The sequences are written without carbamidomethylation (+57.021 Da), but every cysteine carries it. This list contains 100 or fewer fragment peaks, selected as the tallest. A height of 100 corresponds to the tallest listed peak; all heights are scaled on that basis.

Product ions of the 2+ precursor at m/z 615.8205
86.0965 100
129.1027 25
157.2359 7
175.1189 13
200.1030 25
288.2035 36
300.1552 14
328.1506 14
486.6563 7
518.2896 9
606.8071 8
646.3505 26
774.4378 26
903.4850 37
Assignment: (ac)-GDIEKQTEIR 99%
Modified residues: acetylation on the N-terminus | Formula: C51H87N15O20 | Theoretical neutral mass: 1229.6252 Da | Mass error: +1.0 ppm | Bonds covered: 6 of 9 | Protein match: Large ribosomal subunit protein uL5B (rpl-11.2, Q19162) | Residues: 2-11 | Protein's organism: Caenorhabditis elegans | Measured neutral mass: 1229.626 Da
Annotation: y(1) at 175.1189; y(2) at 288.2035; y(4) at 518.2896; y(5) at 646.3505; y(6) at 774.4378; y(7) at 903.4850; b(3) at 328.1506; a(3) at 300.1552; precursor-H2O++ at 606.8071; L/I immonium at 86.0965

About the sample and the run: Source organism: Caenorhabditis elegans. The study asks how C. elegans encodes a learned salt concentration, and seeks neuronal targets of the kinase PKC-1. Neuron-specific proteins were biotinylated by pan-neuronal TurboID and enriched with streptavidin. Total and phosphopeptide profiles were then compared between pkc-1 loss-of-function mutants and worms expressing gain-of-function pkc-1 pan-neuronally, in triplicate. The protease here was trypsin. Spectra from Q Exactive HF, fragmentation method HCD.